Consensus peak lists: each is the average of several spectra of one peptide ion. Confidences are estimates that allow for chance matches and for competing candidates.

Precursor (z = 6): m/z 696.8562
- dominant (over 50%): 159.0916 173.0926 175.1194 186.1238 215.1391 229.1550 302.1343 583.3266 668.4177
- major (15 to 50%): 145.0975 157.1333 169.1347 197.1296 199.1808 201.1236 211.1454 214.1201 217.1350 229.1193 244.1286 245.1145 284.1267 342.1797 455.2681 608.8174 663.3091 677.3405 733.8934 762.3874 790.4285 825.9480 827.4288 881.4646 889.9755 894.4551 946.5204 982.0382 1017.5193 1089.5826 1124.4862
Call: TAEIGYWLDESHQGQGIISQALQALIHHYAQSGELRR
ID confidence: 0.90
Other contenders: none
Fragment annotation: 175.12: y1, 608.82: y10 2+, 677.34: y11 2+, 733.89: y12 2+, 790.43: y13 2+, 825.95: y14 2+, 889.98: y15 2+, 946.52: y16 2+, 982.04: y17 2+, 1089.58: y19 2+, 173.09: b2, 302.13: b3, 881.46: y15-NH3 2+, 284.13: b3-H2O, 145.10: a2, 201.12: int. IS, 229.12: int. LD, 159.09: imm(W)

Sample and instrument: The sample derives from Escherichia coli. The fragments were produced by HCD.